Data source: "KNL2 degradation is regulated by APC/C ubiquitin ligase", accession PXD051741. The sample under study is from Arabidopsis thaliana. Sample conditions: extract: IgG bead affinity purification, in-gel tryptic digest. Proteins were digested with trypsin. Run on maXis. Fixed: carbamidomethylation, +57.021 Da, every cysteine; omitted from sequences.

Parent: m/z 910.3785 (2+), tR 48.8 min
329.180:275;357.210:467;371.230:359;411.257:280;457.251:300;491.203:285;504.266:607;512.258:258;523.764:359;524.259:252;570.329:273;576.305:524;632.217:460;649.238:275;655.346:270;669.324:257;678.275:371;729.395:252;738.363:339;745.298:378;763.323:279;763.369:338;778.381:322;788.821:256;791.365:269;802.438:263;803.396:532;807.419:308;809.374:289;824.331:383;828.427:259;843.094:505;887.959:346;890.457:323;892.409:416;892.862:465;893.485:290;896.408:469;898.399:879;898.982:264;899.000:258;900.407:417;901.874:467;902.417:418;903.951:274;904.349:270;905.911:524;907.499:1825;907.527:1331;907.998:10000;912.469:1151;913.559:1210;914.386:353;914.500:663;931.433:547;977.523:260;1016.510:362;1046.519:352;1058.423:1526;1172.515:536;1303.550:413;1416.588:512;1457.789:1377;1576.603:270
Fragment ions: 371.23 (y3-H2O), 504.27 (y4), 632.22 (b6-NH3), 649.24 (b6), 738.36 (y6), 745.30 (b7-NH3), 788.82 (y12++), 824.33 (y13++), 898.40 (y7), 904.35 (b8-H2O), 1058.42 (y8), 1416.59 (y11), 1576.60 (y12)
Suggested sequence: ATACNMLCCYADELK - 99%
Chemical formula: C73H118N20O26S4
Monoisotopic mass: 1818.7409 Da
Precursor mass error: +0.9 ppm
Share of listed intensity explained: 16%
Backbone bonds with an ion: 8 of 14
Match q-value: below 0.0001
Measured neutral mass: 1818.742 Da
Residues whose order the peaks leave open: A1-T2, N5-M6, Y10-A11, D12-K15